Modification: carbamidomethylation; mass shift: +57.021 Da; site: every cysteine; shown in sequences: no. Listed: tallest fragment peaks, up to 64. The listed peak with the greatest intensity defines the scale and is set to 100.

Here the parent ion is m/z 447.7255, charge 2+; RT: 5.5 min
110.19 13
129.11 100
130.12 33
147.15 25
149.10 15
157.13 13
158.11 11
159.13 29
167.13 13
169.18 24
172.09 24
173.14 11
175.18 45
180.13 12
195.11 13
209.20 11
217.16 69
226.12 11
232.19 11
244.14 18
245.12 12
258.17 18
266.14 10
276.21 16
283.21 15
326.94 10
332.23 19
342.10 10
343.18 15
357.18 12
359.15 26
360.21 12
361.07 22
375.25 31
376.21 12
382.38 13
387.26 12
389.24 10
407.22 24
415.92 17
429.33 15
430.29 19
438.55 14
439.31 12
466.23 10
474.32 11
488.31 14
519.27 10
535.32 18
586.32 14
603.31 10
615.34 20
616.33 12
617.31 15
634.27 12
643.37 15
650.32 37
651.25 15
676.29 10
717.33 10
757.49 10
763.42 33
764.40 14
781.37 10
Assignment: MLDKMEK (confident, 99%)
Precursor mass error: +1.5 ppm
Bond coverage: 6 of 6
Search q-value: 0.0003
Taxon: Escherichia coli
Neutral mass: 893.436 Da
Interpreted peaks: {"129.11": "y1-H2O", "217.16": "a2", "650.32": "y5", "763.42": "y6", "147.15": "y1", "407.22": "y3", "332.23": "a3", "535.32": "y4", "258.17": "y2-H2O", "276.21": "y2", "651.25": "y5 13C", "488.31": "b4", "764.40": "y6 13C", "382.38": "y6 2+", "245.12": "b2", "360.21": "b3", "389.24": "y3-H2O", "342.10": "b3-H2O"}

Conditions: The sample originates from Escherichia coli. Recorded for this sample: material: cell pellet; medium: Mueller-Hinton II broth; time: overnight culture. Protease used: trypsin. The spectra come from Orbitrap Fusion Lumos, and fragmentation was by HCD. Low-resolution MS/MS; allow 0.5 m/z on fragment masses.